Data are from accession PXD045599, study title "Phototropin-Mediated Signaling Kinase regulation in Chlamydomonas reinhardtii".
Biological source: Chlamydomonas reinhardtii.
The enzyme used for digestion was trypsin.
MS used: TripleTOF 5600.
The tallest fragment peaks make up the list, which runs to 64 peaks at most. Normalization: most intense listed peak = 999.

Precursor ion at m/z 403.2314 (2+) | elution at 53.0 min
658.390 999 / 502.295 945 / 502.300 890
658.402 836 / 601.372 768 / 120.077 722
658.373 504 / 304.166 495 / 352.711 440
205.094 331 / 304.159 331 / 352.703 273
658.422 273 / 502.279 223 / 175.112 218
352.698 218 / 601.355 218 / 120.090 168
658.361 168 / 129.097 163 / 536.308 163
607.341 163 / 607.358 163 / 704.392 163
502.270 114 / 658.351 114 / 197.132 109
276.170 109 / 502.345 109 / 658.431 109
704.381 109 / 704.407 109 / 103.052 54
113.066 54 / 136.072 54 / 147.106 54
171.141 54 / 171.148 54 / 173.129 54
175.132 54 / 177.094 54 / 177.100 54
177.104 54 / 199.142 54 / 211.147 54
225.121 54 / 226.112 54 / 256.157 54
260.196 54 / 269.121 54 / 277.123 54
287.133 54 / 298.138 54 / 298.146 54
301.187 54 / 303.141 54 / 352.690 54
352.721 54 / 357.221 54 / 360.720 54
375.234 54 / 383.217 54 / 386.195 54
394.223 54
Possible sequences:
#1 FGVVVER	very likely
Modifications: none; Monoisotopic mass: 804.4494 Da; Share of listed intensity explained: 33%; Protein: 3-phosphoshikimate 1-carboxyvinyltransferase (CHLRE_03g181300v5, A8JH48); Residues: 286-292; Precursor neutral mass: 804.448 Da
Interpreted peaks: y6 658.39 | b5 502.30 | y5 601.37 | b3 304.17 | b2 205.09 | y2 304.16 | a3 276.17 | a2 177.10 | y2-NH3 287.13 | y5^2 301.19 | precursor-H2O^2 394.22